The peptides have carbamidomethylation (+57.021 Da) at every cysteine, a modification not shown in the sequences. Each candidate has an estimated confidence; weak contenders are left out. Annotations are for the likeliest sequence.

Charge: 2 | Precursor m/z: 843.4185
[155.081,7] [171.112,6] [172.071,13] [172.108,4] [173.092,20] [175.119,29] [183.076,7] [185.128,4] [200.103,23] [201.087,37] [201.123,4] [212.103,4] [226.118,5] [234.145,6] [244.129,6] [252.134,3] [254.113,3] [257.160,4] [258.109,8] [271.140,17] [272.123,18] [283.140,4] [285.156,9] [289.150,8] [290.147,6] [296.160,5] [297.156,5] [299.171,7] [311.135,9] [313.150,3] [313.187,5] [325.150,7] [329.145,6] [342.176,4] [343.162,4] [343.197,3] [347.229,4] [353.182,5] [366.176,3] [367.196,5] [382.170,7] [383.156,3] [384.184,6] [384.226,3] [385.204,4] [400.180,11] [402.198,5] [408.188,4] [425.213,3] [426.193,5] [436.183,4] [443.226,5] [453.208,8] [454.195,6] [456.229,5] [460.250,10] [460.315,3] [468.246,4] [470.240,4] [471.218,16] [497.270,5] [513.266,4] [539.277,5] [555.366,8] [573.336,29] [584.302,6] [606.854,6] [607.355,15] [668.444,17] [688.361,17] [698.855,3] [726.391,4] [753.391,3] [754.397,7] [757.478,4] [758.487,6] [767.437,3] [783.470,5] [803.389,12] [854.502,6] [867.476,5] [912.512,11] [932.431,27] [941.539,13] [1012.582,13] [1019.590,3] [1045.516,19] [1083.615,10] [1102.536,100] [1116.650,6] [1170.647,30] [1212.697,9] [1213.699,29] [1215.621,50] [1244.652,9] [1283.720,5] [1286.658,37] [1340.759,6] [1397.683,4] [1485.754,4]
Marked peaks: y1 +R 175.12, y2 +D 290.15, y4 +GL 460.25, y5 +L 573.34, y6 +D 688.36, y7 +D 803.39, y8 +E 932.43, y9 +L 1045.52, y10 +G 1102.54, y11 +L 1215.62, y12 +A 1286.66, y14 +AQ 1485.75, b2 +AE 201.09, b3 +A 272.12, b4 +Q 400.18, b5 +A 471.22, b6 +L 584.30, y4-NH3 443.23, y13-NH3 1397.68, y13-H2O^2 698.86, b2-H2O 183.08, b3-H2O 254.11, b4-H2O 382.17, b4-NH3 383.16, b5-H2O 453.21, b5-NH3 454.20, a2 173.09, a3 244.13, LG internal 171.11, AQ-CO internal 172.11, AL internal 185.13, AQ internal 200.10, AQA internal 271.14, EAQ-H2O internal 311.14, QAL internal 313.19, EAQ internal 329.15, AQAL internal 384.23
What it could be:
#1 AEAQALGLEDDLGLDR	firm, 99%
Molecular formula: C70H116N20O28; Mass error: -2.6 ppm; Intensity explained: 58%; Bonds covered: 13 of 15; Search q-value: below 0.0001; Protein match: CobN (SPO2863, Q5LPI5); Taxon: Ruegeria pomeroyi; Measured neutral mass: 1684.822 Da; Order not shown by the fragments: A1-E2, G13-L14
Likely also present: TAATGISAASADLPALVR/2 at m/z 842.97, with b5 402.20, y6 668.44, y7 783.47, y9 941.54, y10 1012.58, y11 1083.62, y12 1170.65, y14 1340.76

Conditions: The study's record names Alteromonas macleodii and Ruegeria pomeroyi DSS-3. Conditions of this sample: strain: DSS-3; material: cells; medium: acetate. Peptides were generated by digestion with trypsin. Measurements were performed with Orbitrap Fusion as the instrument.